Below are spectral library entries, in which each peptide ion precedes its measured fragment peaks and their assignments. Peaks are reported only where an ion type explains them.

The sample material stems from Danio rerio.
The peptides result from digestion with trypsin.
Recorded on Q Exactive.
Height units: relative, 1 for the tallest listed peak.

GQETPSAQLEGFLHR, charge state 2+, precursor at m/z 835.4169
{120.081, 0.23} "immonium F"; {169.060, 0.20} "b2-NH3"; {175.119, 0.26} "y1"; {185.092, 0.12} "int PS"; {186.087, 0.36} "b2"; {215.139, 0.22} "int LE-CO"; {243.133, 0.14} "int LE"; {261.157, 0.08} "int FL"
{312.179, 0.08} "y2"; {315.129, 0.17} "b3"; {425.261, 0.08} "y3"; {627.832, 0.29} "y11 2+"; {629.350, 0.23} "y5"; {678.357, 0.10} "y12 2+"; {758.391, 0.18} "y6"; {871.480, 0.21} "y7"
{999.543, 0.24} "y8"; {1070.582, 0.14} "y9"; {1157.605, 0.15} "y10"; {1237.638, 0.09} "y11-NH3"; {1254.656, 1.00} "y11"; {1355.704, 0.11} "y12"; {1484.741, 0.07} "y13"
P(correct): 99%

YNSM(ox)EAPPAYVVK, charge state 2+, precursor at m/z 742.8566
{129.102, 0.17} "y1-H2O"; {130.086, 0.10} "y1-NH3"; {136.075, 0.46} "immonium Y"; {147.112, 0.18} "y1"; {246.180, 0.09} "y2"; {250.117, 0.04} "a2"; {261.086, 0.06} "b2-NH3"; {266.149, 0.06} "int APP"
{278.113, 0.15} "b2"; {345.248, 0.05} "y3"; {347.135, 0.05} "b3-H2O"; {348.119, 0.06} "b3-NH3"; {364.117, 0.11} "int SM(ox)E"; {429.213, 0.10} "int PPAY"; {435.153, 0.05} "int SM(ox)EA"; {508.312, 0.06} "y4"
{528.281, 0.17} "int PPAYV"; {627.347, 0.12} "int PPAYVV"; {648.265, 0.05} "b6-CH4SO"; {676.403, 0.10} "y6"; {773.453, 1.00} "y7"; {844.490, 0.18} "y8"; {955.517, 0.05} "y9-H2O"; {973.534, 0.14} "y9"
{1207.596, 0.05} "y11"
P(correct): 99%

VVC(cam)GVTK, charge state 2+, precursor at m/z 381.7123
{72.081, 1.00} "immonium V"; {74.060, 0.02} "immonium T"; {84.081, 0.03} "immonium K-NH3"; {129.102, 0.05} "y1-H2O"; {130.086, 0.03} "y1-NH3"; {147.112, 0.05} "y1"; {171.149, 0.50} "a2"; {173.128, 0.06} "int VT-CO"
{183.112, 0.02} "int VT-H2O"; {199.143, 0.10} "b2"; {201.122, 0.02} "int VT"; {332.177, 0.06} "y6 2+"; {564.279, 0.19} "y5"; {663.345, 0.03} "y6"
P(correct): 90%